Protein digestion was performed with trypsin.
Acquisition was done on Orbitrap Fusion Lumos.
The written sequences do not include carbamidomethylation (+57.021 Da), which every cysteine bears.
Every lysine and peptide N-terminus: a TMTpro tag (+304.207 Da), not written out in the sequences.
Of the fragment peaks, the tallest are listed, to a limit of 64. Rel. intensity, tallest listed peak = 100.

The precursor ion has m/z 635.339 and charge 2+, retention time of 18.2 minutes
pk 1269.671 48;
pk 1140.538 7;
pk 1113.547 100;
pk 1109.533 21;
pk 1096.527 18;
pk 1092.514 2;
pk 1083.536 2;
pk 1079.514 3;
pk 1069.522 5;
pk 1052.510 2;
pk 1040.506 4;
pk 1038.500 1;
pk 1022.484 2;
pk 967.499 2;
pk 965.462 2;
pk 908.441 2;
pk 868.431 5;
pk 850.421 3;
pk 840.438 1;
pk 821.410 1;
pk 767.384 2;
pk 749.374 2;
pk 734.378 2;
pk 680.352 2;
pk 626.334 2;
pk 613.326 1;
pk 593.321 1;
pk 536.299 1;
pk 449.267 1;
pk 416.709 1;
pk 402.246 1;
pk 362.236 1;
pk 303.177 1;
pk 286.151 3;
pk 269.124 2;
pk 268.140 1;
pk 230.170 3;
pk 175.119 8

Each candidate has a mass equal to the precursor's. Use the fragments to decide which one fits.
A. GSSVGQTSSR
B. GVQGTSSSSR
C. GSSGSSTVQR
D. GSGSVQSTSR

C, i.e. GSSGSSTVQR. b and y ion matches: 7 for A, 3 for B, 14 for C and 6 for D.

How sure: very high
Peak assignments: y1 = 175.119, y2 = 303.177, y3 = 402.246, y7 = 734.378, y8 = 821.410, y9 = 908.441, b1 = 362.236, b2 = 449.267, b3 = 536.299, b4 = 593.321, b5 = 680.352, b6 = 767.384, b7 = 868.431, b8 = 967.499, y2-NH3 = 286.151, b6-H2O = 749.374, b7-H2O = 850.421, a7 = 840.438, precursor-H2O^2 = 626.334, precursor = 1269.671